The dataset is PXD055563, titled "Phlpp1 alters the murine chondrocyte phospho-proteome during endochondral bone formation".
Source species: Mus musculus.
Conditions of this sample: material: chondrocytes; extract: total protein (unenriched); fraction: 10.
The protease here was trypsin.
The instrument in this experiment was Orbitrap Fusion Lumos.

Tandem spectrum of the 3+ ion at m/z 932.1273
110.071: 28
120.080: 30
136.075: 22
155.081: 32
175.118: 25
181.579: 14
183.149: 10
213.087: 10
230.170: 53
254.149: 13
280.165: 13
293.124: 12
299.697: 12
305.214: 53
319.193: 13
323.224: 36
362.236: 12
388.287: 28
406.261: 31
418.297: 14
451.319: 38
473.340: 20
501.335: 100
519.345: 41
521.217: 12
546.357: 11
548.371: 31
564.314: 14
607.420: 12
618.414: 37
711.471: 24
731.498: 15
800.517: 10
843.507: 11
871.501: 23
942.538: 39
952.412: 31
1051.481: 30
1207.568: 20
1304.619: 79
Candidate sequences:
* (+304.21)-PVPLC(+57.02)APGSC(+57.02)FPGVVC(+57.02)SETATGAR | 90%
Formula: C113[13C]7H193N31[15N]2O37S3
Precursor error: +1.0 ppm
Explained intensity: 47%
Bond coverage: 9 of 23
Measured neutral mass: 2793.360 Da
Order not shown by the fragments: P1-V2, P3-L4, P7-F11, G13-V14, C16-A23
Assigned peaks:
110.071: 28 none
120.080: 30 Imm-F
136.075: 22 none
155.081: 32 none
175.118: 25 y1
181.579: 14 none
183.149: 10 none
213.087: 10 none
230.170: 53 none
254.149: 13 PGV internal
280.165: 13 none
293.124: 12 none
299.697: 12 none
305.214: 53 tag ion
319.193: 13 none
323.224: 36 none
362.236: 12 none
388.287: 28 none
406.261: 31 none
418.297: 14 none
451.319: 38 none
473.340: 20 a2
501.335: 100 b2
519.345: 41 none
521.217: 12 none
546.357: 11 none
548.371: 31 none
564.314: 14 none
607.420: 12 none
618.414: 37 none
711.471: 24 b4
731.498: 15 none
800.517: 10 none
843.507: 11 a5
871.501: 23 b5
942.538: 39 b6
952.412: 31 y9
1051.481: 30 y10
1207.568: 20 y12
1304.619: 79 y13